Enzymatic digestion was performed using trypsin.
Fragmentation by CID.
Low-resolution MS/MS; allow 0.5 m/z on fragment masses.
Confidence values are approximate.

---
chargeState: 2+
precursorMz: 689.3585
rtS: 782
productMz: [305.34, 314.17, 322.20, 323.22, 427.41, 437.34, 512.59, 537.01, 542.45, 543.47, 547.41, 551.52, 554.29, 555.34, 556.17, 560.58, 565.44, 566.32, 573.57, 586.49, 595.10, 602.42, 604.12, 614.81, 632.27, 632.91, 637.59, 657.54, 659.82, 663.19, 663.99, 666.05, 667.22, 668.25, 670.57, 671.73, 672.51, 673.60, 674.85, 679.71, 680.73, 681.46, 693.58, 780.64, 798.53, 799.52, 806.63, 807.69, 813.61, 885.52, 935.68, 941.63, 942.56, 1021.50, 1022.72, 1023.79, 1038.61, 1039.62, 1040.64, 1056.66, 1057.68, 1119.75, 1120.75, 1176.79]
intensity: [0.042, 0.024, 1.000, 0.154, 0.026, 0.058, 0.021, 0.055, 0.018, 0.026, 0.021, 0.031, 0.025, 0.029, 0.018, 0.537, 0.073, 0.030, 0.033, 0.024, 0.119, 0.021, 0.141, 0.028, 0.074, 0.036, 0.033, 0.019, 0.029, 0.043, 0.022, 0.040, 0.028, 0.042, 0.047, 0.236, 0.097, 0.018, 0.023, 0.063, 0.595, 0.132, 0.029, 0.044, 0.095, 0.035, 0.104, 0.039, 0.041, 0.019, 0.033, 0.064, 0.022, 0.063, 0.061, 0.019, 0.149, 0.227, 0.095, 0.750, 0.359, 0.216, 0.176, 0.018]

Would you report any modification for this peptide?
Negative.

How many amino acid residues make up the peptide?
Residue count: 12.

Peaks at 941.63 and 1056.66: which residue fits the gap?
The peaks are 115.03 apart, matching aspartate (D) with residue mass 115.03.

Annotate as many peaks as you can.
305.34 (y2-NH3), 322.20 (y2), 437.34 (y3), 547.41 (y4-H2O), 554.29 (b6-H2O), 555.34 (b6-NH3), 560.58 (y9²⁺), 565.44 (y4), 566.32 (y4+i), 595.10 (y10-H2O²⁺), 604.12 (y10²⁺), 680.73 (precursor-H2O²⁺), 693.58 (y5), 806.63 (y6), 807.69 (y6+i), 813.61 (b8), 935.68 (y7), 941.63 (b9), 942.56 (b9+i), 1038.61 (b10-H2O), 1039.62 (b10-NH3), 1040.64 (b10-NH3+i), 1056.66 (b10), 1057.68 (b10+i), 1119.75 (y9), 1120.75 (y9+i)

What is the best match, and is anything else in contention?
NGSPSEIKKDFR
Assignment confidence: 99%

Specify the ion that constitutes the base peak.
The peak at m/z 322.20 is y2: the last 2 residues (FR), charge 1+.